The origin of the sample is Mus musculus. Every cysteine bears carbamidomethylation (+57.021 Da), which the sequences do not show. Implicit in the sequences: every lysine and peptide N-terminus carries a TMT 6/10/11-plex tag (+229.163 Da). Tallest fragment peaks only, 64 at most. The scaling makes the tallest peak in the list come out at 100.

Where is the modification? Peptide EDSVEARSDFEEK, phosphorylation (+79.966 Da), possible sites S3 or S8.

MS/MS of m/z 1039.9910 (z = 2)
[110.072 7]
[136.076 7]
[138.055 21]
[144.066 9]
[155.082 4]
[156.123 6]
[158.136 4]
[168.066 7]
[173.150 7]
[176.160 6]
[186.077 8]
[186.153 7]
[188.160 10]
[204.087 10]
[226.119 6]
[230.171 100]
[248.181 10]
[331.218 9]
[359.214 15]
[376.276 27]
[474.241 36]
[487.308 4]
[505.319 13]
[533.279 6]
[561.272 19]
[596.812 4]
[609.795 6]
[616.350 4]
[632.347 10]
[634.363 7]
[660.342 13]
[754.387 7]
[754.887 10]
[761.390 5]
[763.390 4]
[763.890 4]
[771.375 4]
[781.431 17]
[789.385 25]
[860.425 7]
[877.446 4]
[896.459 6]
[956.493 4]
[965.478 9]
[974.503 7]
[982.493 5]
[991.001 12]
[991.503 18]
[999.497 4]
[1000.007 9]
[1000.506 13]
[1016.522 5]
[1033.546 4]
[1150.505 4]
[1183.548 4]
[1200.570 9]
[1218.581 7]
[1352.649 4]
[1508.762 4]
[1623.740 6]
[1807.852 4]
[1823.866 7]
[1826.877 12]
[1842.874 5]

Modification site S8, peptide EDSVEARS(ph)DFEEK. With the modification on S8 there is a fit to b4 at 660.342, b5 at 789.385 and b6 at 860.425; with it on S3 there is not.

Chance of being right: 99%
Ion assignments:
376.276 → y1
505.319 → y2
634.363 → y3
781.431 → y4
896.459 → y5
359.214 → b1
474.241 → b2
561.272 → b3
660.342 → b4
789.385 → b5
860.425 → b6
1016.522 → b7
487.308 → y2-H2O
616.350 → y3-H2O
965.478 → y6-H3PO4
596.812 → y8-H3PO4 2+
754.387 → y11-H3PO4 2+
771.375 → b5-H2O
999.497 → b7-NH3
1200.570 → b9-H3PO4
331.218 → a1
533.279 → a3
632.347 → a4
761.390 → a5
991.001 → p-H3PO4 2+
230.171 → whole tag
754.887 → y11-H3PO4 2+ iso1
991.503 → p-H3PO4 2+ iso1